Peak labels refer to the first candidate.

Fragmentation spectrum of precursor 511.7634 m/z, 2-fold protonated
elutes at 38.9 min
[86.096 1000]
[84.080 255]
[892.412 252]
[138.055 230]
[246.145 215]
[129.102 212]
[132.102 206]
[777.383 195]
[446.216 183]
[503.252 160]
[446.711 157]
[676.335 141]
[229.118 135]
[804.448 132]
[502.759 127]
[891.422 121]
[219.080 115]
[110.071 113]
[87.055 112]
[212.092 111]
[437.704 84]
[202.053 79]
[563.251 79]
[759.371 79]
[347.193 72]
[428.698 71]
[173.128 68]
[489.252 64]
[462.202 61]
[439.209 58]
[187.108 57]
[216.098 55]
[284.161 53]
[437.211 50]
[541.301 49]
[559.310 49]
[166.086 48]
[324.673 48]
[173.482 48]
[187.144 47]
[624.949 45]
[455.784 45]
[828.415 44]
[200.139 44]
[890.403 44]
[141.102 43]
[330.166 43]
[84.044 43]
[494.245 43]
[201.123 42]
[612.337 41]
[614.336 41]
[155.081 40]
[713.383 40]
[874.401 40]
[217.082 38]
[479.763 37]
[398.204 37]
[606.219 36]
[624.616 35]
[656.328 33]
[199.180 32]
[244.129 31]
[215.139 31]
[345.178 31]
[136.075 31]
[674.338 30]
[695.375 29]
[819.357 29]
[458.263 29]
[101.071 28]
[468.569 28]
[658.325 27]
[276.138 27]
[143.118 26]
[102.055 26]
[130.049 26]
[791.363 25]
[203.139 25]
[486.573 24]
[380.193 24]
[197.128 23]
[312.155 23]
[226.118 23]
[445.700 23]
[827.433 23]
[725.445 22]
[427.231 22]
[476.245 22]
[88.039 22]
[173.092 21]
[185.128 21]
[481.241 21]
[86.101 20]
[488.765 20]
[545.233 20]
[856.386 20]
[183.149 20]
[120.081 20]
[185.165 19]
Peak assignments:
132.102 → y1 +I
246.145 → y2 +N
347.193 → y3 +T
804.448 → y7
476.245 → y8(2+) +M[Oxidation]
219.080 → b2 +AM[Oxidation]
462.202 → b4 +KD
563.251 → b5 +T
676.335 → b6 +L
777.383 → b7 +T
891.422 → b8 +N
446.216 → b8(2+)
229.118 → y2-NH3
330.166 → y3-NH3
155.081 → b2-CH4SO
398.204 → b4-CH4SO
612.337 → b6-CH4SO
658.325 → b6-H2O
713.383 → b7-CH4SO
759.371 → b7-H2O
380.193 → b7-H2O(2+)
874.401 → b8-NH3
437.211 → b8-H2O(2+)
437.704 → b8-NH3(2+)
479.763 → precursor-CH4SO(2+)
502.759 → precursor-H2O(2+)
503.252 → precursor-NH3(2+)
187.144 → int(TL-CO)
197.128 → int(TL-H2O)
215.139 → int(TL)
216.098 → int(TN)
217.082 → int(DT)
244.129 → int(KD)
276.138 → int(M[Oxidation]K)
345.178 → int(KDT)
458.263 → int(KDTL)
84.080 → K-NH3 immonium
86.096 → L/I immonium
87.055 → N immonium
88.039 → D immonium
Matches: {"AM[Oxidation]KDTLTNI": "99%"}
Modifications: oxidation on M2
Monoisotopic mass: 1021.5114 Da
Precursor mass error: +0.8 ppm
Matched intensity: 58%
Backbone bonds with an ion: 7 of 8
Species: Homo sapiens
Observed mass: 1021.512 Da

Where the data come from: Sample from Homo sapiens. Digestion protocol: none (no protease). Run on Orbitrap Fusion, fragmented with HCD.